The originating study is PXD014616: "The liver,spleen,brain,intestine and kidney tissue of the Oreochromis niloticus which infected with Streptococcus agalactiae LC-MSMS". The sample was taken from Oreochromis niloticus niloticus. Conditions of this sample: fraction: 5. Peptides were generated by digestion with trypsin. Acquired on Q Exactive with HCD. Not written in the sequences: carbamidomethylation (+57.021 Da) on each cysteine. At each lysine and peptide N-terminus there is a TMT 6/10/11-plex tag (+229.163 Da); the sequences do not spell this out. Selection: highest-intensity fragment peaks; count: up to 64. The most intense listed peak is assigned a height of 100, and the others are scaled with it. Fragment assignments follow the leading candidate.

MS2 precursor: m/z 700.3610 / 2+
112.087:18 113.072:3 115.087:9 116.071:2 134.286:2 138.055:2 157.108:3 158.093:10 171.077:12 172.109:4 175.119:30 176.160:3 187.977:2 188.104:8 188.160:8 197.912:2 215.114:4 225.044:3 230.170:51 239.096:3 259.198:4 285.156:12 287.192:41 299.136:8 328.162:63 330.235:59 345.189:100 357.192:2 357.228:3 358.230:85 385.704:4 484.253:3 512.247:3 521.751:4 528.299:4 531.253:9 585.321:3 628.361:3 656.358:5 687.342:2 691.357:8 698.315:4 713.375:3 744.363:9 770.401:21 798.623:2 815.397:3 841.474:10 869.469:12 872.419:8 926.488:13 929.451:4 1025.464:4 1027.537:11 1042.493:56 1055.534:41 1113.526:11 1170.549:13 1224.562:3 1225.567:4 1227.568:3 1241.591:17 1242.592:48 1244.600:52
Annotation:
112.087 → R-17 immonium
157.108 → y1-18
158.093 → y1-17
171.077 → internal-P[Oxidation]G
175.119 → y1
215.114 → y2-17
230.170 → whole tag
259.198 → a1
285.156 → internal-AGGV
287.192 → b1
299.136 → internal-AP[Oxidation]GG
328.162 → y3-17
330.235 → a2
345.189 → y3
358.230 → b2
521.751 → y12^2
528.299 → b4
531.253 → y5
585.321 → b5
628.361 → a6
656.358 → b6
687.342 → y7
691.357 → precursor-18^2
713.375 → b7
744.363 → y8
770.401 → b8
815.397 → y9
841.474 → a9
869.469 → b9
872.419 → y10
926.488 → b10
929.451 → y11
1025.464 → y12-17
1027.537 → a11
1042.493 → y12
1055.534 → b11
1113.526 → y13
Candidate sequences:
1. GAP[Oxidation]GGAGGVGEP[Oxidation]GR (75%)
2. something unlisted (25%)